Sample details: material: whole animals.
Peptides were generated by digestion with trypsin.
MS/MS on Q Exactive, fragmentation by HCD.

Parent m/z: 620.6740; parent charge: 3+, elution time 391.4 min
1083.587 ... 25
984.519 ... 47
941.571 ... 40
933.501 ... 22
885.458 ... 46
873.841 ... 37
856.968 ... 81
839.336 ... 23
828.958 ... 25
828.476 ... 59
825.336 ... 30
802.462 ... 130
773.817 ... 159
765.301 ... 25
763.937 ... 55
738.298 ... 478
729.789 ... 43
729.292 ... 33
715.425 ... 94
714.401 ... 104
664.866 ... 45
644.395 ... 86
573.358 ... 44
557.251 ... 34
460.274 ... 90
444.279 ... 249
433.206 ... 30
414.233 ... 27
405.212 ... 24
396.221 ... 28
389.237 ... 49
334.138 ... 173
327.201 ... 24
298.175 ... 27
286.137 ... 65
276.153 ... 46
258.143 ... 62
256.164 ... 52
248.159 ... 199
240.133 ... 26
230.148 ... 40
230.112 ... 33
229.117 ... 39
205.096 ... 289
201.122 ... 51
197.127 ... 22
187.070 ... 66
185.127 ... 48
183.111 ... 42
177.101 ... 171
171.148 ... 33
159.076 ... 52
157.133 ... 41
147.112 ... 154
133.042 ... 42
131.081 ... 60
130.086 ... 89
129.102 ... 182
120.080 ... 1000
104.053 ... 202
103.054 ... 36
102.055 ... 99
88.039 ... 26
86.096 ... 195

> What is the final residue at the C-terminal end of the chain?
Residue: lysine (K).

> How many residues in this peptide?
Its length is 16 residues.

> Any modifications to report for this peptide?
Yes, namely carbamidomethylation on C7.

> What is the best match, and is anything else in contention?
1) FGEVVNC[Carbamidomethyl]IILRDPVTK - confident

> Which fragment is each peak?
147.112 -> y1, 248.159 -> y2, 444.279 -> y4, 941.571 -> y8, 664.866 -> y11^2, 714.401 -> y12^2, 763.937 -> y13^2, 856.968 -> y15^2, 205.096 -> b2, 334.138 -> b3, 433.206 -> b4, 129.102 -> y1-18, 130.086 -> y1-17, 230.148 -> y2-18, 177.101 -> a2, 405.212 -> a4, 159.076 -> int. GE-28, 183.111 -> int. VT-18, 187.070 -> int. GE, 197.127 -> int. PV, 201.122 -> int. VT, 229.117 -> int. EV, 286.137 -> int. GEV, 298.175 -> int. PVT, 86.096 -> imm(L/I), 88.039 -> imm(D), 102.055 -> imm(E), 120.080 -> imm(F), 133.042 -> imm(C(cam))

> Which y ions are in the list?
y1, y2, y4, y8, y11, y12, y13 and y15.

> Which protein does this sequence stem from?
RRM domain-containing protein (TRIADDRAFT_5340, B3RKY0, Trichoplax adhaerens), residues 26 to 41.

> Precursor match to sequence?
The calculated m/z is 620.6731, so the error is +1.4 ppm.